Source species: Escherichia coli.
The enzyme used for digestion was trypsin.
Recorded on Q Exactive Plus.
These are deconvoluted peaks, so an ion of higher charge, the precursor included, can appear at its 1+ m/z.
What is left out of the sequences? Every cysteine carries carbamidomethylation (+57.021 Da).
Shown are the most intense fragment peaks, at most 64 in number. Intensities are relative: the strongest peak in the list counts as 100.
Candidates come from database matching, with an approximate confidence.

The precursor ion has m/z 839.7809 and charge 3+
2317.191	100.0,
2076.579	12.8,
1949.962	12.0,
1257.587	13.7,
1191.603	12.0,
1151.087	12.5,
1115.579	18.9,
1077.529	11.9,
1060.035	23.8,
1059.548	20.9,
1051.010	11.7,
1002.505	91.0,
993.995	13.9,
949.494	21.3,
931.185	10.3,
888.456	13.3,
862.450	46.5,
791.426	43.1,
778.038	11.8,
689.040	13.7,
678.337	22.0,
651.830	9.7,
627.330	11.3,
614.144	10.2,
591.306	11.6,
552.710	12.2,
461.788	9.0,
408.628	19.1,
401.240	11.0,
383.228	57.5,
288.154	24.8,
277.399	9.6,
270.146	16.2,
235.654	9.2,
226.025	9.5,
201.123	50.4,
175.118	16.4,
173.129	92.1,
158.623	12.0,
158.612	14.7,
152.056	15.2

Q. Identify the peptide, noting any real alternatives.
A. SLSLITQNNINKNQSALSSSIER (99%)

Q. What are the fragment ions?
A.
175.118: y1+
591.306: y5+
678.337: y6+
791.426: y7+
862.450: y8+
949.494: y9+
1191.603: y11+
1002.505: y18++
1115.579: y20++
2317.191: y21+
201.123: b2+
288.154: b3+
401.240: b4+
1059.548: y10-H2O+
651.830: y12-NH3++
993.995: y18-NH3++
270.146: b3-H2O+
383.228: b4-H2O+
173.129: a2+

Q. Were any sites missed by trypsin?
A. Cleavage did not occur after K12; the total is 1.

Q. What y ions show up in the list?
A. y1, y5, y6, y7, y8, y9, y11, y18, y20 and y21.